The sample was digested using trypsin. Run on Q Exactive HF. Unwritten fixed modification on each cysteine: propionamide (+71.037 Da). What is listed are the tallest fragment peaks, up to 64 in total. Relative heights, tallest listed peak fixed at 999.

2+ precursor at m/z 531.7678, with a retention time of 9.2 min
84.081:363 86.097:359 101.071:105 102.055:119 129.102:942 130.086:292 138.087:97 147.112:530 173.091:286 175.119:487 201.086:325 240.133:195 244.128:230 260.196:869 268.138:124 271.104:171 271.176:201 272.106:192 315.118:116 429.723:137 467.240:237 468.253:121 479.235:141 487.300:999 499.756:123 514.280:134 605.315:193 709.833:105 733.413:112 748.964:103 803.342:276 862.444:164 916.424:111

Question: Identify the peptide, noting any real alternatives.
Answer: AEEKTEDLK
Chance of being right: 99%

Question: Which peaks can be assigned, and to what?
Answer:
mz,ion
147.112,y1
260.196,y2
605.315,y5
733.413,y6
862.444,y7
201.086,b2
803.342,b7
916.424,b8
129.102,y1-H2O
130.086,y1-NH3
173.091,a2
84.081,Imm-K-NH3
86.097,Imm-L/I
102.055,Imm-E